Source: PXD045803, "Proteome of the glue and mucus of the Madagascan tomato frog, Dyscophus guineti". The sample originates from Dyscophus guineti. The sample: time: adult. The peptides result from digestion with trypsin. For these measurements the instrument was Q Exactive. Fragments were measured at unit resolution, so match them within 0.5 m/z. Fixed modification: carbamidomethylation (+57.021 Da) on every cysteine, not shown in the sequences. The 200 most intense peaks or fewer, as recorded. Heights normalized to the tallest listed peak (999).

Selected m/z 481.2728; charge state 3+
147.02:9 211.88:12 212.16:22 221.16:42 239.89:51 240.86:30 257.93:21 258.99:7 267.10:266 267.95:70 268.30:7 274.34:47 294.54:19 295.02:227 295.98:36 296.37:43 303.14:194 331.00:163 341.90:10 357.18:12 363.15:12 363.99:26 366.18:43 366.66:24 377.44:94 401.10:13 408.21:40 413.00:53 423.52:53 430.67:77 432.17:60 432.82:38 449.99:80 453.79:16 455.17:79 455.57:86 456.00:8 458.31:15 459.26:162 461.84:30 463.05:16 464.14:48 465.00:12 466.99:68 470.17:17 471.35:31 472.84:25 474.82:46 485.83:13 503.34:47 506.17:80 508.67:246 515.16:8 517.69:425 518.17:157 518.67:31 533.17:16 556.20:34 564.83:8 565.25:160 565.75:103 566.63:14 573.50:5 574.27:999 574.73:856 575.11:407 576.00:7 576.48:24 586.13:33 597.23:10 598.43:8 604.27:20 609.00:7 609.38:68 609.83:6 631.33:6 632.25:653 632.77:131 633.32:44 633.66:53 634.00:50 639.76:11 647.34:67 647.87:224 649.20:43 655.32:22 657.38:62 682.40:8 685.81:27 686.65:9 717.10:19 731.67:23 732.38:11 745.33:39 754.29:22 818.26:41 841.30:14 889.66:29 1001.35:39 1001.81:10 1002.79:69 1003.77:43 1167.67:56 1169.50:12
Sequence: FFITSDKTNLKK - 0.99
Precursor error: -0.8 ppm
Explained intensity: 31%
Cleavages seen: 5 of 11
Measured neutral mass: 1440.797 Da
Stretches of unproven order: T4-D6, K7-L10
Explained peaks:
267.10: a2
295.02: b2
377.44: y10-H2O 3+
408.21: b3
517.69: y9 2+
565.25: y10-H2O 2+
574.27: y10 2+
647.87: y11 2+
731.67: y6
1167.67: b10